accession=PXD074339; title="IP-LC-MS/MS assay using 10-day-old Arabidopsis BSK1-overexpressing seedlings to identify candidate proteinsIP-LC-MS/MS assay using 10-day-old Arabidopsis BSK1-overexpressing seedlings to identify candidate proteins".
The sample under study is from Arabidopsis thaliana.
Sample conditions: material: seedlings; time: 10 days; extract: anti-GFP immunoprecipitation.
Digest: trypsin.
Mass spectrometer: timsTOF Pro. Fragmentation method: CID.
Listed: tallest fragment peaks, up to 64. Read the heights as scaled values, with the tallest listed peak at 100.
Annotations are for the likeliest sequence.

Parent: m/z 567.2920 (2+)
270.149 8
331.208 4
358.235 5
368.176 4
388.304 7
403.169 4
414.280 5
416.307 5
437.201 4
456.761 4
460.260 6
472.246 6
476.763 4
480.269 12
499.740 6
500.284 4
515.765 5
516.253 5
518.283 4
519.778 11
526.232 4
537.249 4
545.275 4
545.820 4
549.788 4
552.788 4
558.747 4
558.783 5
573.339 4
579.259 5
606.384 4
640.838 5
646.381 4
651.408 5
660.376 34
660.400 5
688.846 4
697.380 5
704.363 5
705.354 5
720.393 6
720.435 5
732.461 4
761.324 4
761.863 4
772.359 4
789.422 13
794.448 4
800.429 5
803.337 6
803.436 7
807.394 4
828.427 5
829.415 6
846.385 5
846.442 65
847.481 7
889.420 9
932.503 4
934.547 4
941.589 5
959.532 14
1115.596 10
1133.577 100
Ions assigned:
331.208 y3
460.260 y4
573.339 y5
660.376 y6
789.422 y7
846.442 y8
959.532 y9
480.269 y9++
828.427 y8-H2O
829.415 y8-NH3
270.149 b3-H2O
558.783 precursor-NH3++
Best hit: SSLGESLEGVR
Assignment confidence: 0.99
Alternatives: nothing close
Modified residues: none
Backbone bonds with an ion: 7 of 10
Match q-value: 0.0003
Observed mass: 1132.569 Da
Residues the ladder does not order: G9-R11